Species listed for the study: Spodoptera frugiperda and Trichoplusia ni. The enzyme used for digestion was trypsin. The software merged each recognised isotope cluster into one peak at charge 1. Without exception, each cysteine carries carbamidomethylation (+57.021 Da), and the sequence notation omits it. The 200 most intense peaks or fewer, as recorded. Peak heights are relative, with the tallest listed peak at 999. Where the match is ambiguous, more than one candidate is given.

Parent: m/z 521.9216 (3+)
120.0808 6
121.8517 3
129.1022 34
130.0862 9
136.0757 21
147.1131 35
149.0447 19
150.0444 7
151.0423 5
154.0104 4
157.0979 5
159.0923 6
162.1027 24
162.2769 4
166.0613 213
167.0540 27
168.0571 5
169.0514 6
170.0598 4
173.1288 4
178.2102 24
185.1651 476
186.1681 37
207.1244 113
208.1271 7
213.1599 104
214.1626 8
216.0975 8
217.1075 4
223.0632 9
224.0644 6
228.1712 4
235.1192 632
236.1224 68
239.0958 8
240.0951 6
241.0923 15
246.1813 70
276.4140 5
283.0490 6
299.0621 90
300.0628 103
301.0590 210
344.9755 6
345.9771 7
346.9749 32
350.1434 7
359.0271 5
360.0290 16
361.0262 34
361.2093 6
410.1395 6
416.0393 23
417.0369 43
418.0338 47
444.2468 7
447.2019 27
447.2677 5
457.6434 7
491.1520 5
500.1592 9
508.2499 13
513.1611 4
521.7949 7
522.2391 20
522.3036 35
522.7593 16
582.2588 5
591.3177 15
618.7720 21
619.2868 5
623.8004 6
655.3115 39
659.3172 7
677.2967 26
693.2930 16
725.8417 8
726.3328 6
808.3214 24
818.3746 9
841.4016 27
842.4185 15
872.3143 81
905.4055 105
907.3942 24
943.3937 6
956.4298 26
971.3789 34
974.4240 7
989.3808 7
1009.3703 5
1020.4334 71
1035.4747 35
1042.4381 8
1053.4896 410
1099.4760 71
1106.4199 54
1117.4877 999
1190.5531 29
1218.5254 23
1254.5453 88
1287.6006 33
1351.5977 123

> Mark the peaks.
147.11: y1 +K; 246.18: y2 +V; 361.21: y3 +D; 655.31: y5 +FM(ox); 818.37: y6 +Y; 905.41: y7 +S; 1020.43: y8 +N(deam); 1117.49: y9 +P; 1254.55: y10 +H; 1351.60: y11 +P; 725.84: y12 2+ +V; 213.16: b2 +LV; 447.27: b4 +PH; 129.10: y1-H2O; 130.09: y1-NH3; 228.17: y2-H2O; 444.25: y4-CH4SO; 591.32: y5-CH4SO; 956.43: y8-CH4SO; 1053.49: y9-CH4SO; 1099.48: y9-H2O; 1190.55: y10-CH4SO; 618.77: y10-H2O 2+; 1287.60: y11-CH4SO; 185.17: a2; 207.12: internal PH-CO; 235.12: internal PH; 350.14: internal HPN(deam); 410.14: internal FM(ox)D; 447.20: internal PHPN(deam); 120.08: immonium F; 136.08: immonium Y; 186.17: a2 iso1; 208.13: internal PH-CO iso1; 214.16: b2 iso1; 236.12: internal PH iso1

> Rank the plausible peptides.
LVPHPN(deam)SYFM(ox)DVK (confidence 0.99)

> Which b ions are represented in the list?
b2 and b4.